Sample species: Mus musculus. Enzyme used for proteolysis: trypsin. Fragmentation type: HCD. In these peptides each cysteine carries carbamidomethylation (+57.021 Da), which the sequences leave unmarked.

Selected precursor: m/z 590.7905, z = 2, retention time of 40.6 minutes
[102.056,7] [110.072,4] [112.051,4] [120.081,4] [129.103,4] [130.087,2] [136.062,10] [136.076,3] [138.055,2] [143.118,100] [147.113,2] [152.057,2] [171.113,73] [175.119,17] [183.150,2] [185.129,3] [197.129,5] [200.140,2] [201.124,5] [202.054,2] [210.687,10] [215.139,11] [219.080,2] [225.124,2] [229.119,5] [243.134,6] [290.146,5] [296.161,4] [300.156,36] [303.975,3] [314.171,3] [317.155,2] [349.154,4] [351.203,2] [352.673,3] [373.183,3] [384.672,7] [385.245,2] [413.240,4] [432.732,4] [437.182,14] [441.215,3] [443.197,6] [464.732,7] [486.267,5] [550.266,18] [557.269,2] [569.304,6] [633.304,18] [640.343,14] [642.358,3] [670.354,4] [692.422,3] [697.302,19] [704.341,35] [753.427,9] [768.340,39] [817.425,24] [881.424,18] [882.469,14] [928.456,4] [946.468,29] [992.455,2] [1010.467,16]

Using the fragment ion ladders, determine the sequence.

The neutral mass of the precursor (m/z 590.7905, 2+) is 1179.566 Da.

y series (read from the C-terminus; start 19.018, water plus a proton):
y1 175.119: +156.101 = R
y2 290.146: +115.027 = D
y3 437.182: +147.036 = M(+15.99)
y4 550.266: +113.084 = L/I
y5 697.302: +147.036 = M(+15.99)
y6 768.340: +71.038 = A
y7 881.424: +113.084 = L/I
y8 1010.467: +129.043 = E
Beyond the last y ion, up to the whole peptide (MH+): 170.11 = perhaps A + V, or G + L/I (order unknown)

The b ions, taken from the N-terminus, build up from a proton (1.007):
b2 171.113: +170.106 = perhaps A + V, or G + L/I (order unknown)
b3 300.156: +129.043 = E
b4 413.240: +113.084 = L/I

That gives [170.106]ELAM(ox)LM(ox)DR; these steps do not settle the rest. Leu and Ile weigh the same, so both are written L.

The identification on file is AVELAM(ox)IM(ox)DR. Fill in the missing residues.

Gap 170.106 -> AV (170.106)
Its calculated mass is 1179.563 Da, and the precursor gives 1179.566.

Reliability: confident
Annotated peaks:
102.056: immonium E
143.118: a2
171.113: b2
175.119: y1
185.129: internal LA
201.124: internal VE-CO
215.139: internal EL-CO
219.080: internal AM(ox)
225.124: internal EL-H2O
229.119: internal VE
243.134: internal EL
290.146: y2
296.161: internal ELA-H2O
300.156: b3
314.171: internal ELA
317.155: y5-CH4SO 2+
349.154: y5 2+
352.673: y6-CH4SO 2+
373.183: y3-CH4SO
384.672: y6 2+
385.245: a4
413.240: b4
437.182: y3
441.215: y7 2+
486.267: y4-CH4SO
550.266: y4
633.304: y5-CH4SO
697.302: y5
704.341: y6-CH4SO
768.340: y6
817.425: y7-CH4SO
881.424: y7
946.468: y8-CH4SO
992.455: y8-H2O
1010.467: y8